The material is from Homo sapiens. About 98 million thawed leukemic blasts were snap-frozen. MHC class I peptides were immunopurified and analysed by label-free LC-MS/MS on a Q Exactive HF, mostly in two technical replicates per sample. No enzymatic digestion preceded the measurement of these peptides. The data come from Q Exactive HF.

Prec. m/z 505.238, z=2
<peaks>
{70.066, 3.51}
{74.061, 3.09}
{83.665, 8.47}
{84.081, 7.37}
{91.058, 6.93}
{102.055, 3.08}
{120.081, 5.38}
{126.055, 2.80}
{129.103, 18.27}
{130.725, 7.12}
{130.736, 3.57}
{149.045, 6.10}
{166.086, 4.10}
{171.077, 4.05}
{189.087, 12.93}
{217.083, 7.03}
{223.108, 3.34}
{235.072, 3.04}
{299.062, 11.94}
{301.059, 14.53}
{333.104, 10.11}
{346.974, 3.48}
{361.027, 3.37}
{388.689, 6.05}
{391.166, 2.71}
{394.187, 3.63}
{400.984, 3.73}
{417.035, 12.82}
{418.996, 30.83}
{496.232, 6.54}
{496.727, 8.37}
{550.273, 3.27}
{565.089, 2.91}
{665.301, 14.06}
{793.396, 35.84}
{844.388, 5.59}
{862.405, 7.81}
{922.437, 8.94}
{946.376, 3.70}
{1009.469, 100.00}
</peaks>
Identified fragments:
y1: 166.086
y2: 223.108
y5: 550.273
y6: 665.301
y7: 793.396
y8: 922.437
b2: 217.083
b7(2+): 394.187
b8: 844.388
y7-NH3(2+): 388.689
a2: 189.087
precursor-H2O(2+): 496.232
precursor-NH3(2+): 496.727
precursor: 1009.469
Imm-K-NH3: 84.081
Imm-E: 102.055
Imm-F: 120.081
Interpretation: SEKDRGNGF - 99%
Elemental formula: C41H64N14O16 | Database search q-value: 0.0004 | Protein's organism: Homo sapiens | Precursor neutral mass: 1008.461 Da